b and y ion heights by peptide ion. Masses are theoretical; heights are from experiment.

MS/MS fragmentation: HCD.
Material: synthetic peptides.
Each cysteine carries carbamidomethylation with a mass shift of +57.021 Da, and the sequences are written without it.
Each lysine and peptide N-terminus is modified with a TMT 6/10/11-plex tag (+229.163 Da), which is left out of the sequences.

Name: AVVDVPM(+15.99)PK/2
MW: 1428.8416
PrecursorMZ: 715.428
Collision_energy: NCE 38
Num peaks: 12
301.21 37 b1
376.28 5 y1
400.28 36 b2
473.33 69 y2
499.34 15 b3
614.37 100 b4
620.36 1 y3
713.44 32 b5
717.42 11 y4
810.49 4 b6
816.49 3 y5
957.53 1 b7

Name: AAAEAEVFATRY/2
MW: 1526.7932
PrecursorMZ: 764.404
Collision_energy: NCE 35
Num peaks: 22
182.08 3 y1
301.21 56 b1
338.18 8 y2
372.24 42 b2
439.23 8 y3
443.28 29 b3
510.27 9 y4
572.32 45 b4
643.36 34 b5
657.34 8 y5
673.87 13 b11^2
756.40 30 y6
772.40 100 b6
871.47 51 b7
885.45 7 y7
956.48 24 y8
1018.54 14 b8
1085.53 10 y9
1089.58 11 b9
1156.56 14 y10
1190.63 5 b10
1227.60 22 y11

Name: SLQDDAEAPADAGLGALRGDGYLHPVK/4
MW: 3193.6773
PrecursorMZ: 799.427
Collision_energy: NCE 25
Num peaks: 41
286.70 20 y3^2
317.20 2 b1
355.23 20 y4^2
376.28 9 y1
411.77 2 y5^2
430.29 2 b2
475.34 5 y2
521.82 30 y7^2
558.34 4 b3
572.40 100 y3
607.84 1 y9^2
618.36 22 y16^3
656.70 2 y17^3
673.37 7 b4
709.46 4 y4
712.73 28 y19^3
736.41 12 y20^3
779.42 5 y21^3
788.40 22 b5
803.10 9 y22^3
806.46 7 y13^2
841.44 6 y23^3
859.44 8 b6
863.00 3 y14^2
875.10 75 b24^3
891.51 9 y15^2
907.45 2 b25^3
927.03 6 y16^2
940.48 3 b26^3
984.55 6 y17^2
988.48 16 b7
1020.07 4 y18^2
1059.52 28 b8
1068.59 26 y19^2
1077.04 23 b20^2
1104.11 3 y20^2
1105.55 3 b21^2
1187.08 11 b22^2
1243.62 45 b23^2
1312.15 9 b24^2
1342.63 8 b11

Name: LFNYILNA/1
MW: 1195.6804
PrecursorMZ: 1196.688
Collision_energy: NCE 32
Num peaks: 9
204.10 1 y2
317.18 1 y3
343.25 34 b1
490.32 27 b2
604.37 61 b3
767.43 100 b4
880.51 68 b5
993.60 28 b6
1107.64 13 b7

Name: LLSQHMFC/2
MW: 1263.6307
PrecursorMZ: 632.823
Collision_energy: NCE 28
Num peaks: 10
179.05 24 y1
326.12 25 y2
343.25 7 b1
404.75 100 b5^2
456.34 9 b2
457.16 3 y3
470.27 28 b6^2
543.37 13 b3
543.80 8 b7^2
594.22 3 y4

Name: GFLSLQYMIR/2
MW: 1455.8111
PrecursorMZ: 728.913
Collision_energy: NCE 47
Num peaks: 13
175.12 100 y1
287.19 31 b1
288.20 13 y2
419.24 26 y3
434.26 38 b2
547.34 38 b3
582.31 9 y4
634.38 79 b4
710.37 5 y5
747.46 33 b5
823.45 5 y6
875.52 36 b6
910.48 4 y7

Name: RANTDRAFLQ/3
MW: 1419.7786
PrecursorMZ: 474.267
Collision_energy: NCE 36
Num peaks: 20
147.08 100 y1
193.64 16 b1^2
229.16 3 b2^2
260.16 19 y2
286.18 6 b3^2
336.70 3 b4^2
386.27 3 b1
394.22 77 b5^2
472.27 13 b6^2
478.27 9 y4
507.79 7 b7^2
518.26 1 y9^2
581.32 26 b8^2
634.37 17 y5
637.86 11 b9^2
749.39 4 y6
787.43 4 b5
850.44 3 y7
964.48 1 y8
1035.52 3 y9

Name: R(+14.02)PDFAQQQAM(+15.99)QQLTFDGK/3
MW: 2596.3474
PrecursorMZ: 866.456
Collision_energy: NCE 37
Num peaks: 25
306.69 25 b3^2
376.28 15 y1
400.29 14 b1
433.30 100 y2
479.77 15 b6^2
543.80 31 b7^2
548.32 43 y3
607.83 58 b8^2
612.37 31 b3
643.35 46 b9^2
695.39 47 y4
716.86 19 b10^2
759.44 4 b4
780.89 11 b11^2
796.44 68 y5
820.42 3 y12^2
830.47 6 b5
844.92 12 b12^2
909.52 37 y6
958.53 17 b6
1037.58 13 y7
1086.59 17 b7
1165.64 5 y8
1214.65 12 b8
1285.69 11 b9

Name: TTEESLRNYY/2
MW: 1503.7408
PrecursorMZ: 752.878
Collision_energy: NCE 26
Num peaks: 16
331.22 49 b1
345.14 23 y2
432.27 17 b2
523.79 92 b7^2
561.31 55 b3
580.81 55 b8^2
615.29 12 y4
662.34 100 b9^2
690.35 77 b4
728.37 14 y5
777.38 55 b5
815.40 78 y6
890.47 42 b6
944.45 47 y7
1073.49 19 y8
1174.54 45 y9

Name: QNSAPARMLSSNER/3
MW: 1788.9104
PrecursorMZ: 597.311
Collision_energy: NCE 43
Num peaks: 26
175.12 100 y1
304.16 8 y2
358.23 33 b1
418.20 4 y3
472.27 38 b2
477.77 16 b7^2
505.24 12 y4
543.29 4 b8^2
559.30 50 b3
580.80 6 y10^2
592.27 29 y5
599.83 3 b9^2
616.31 3 y11^2
630.34 55 b4
643.35 5 b10^2
659.83 3 y12^2
686.86 5 b11^2
705.35 20 y6
716.85 7 y13^2
727.39 2 b5
743.89 7 b12^2
798.43 5 b6
808.41 7 b13^2
836.39 20 y7
1231.62 1 y11
1432.70 1 y13

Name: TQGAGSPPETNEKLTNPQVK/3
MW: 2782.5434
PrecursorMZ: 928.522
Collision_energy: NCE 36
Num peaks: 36
331.22 25 b1
350.73 2 y4^2
376.28 56 y1
459.28 22 b2
475.34 25 y2
516.30 14 b3
587.34 25 b4
603.40 5 y3
644.36 28 b5
693.45 18 y8^2
700.46 100 y4
731.39 79 b6
757.97 8 y9^2
814.50 23 y5
814.99 6 y10^2
828.44 3 b7
865.51 17 y11^2
878.47 35 b13^2
915.55 30 y6
935.01 22 b14^2
978.56 10 y13^2
985.53 13 b15^2
1027.09 56 y14^2
1028.63 23 y7
1042.55 49 b16^2
1054.54 13 b9
1070.60 7 y15^2
1099.12 10 y16^2
1134.63 3 y17^2
1155.11 16 b18^2
1155.58 20 b10
1163.14 11 y18^2
1204.64 9 b19^2
1227.17 5 y19^2
1385.89 3 y8
1398.67 10 b12

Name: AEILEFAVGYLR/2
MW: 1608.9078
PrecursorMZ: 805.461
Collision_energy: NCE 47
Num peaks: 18
175.12 67 y1
288.20 9 y2
301.21 44 b1
430.25 100 b2
451.27 3 y3
508.29 9 y4
543.33 48 b3
607.36 4 y5
656.42 33 b4
678.39 4 y6
785.46 61 b5
825.46 11 y7
932.53 16 b6
954.50 4 y8
1003.57 8 b7
1067.59 4 y9
1180.67 3 y10
1309.72 2 y11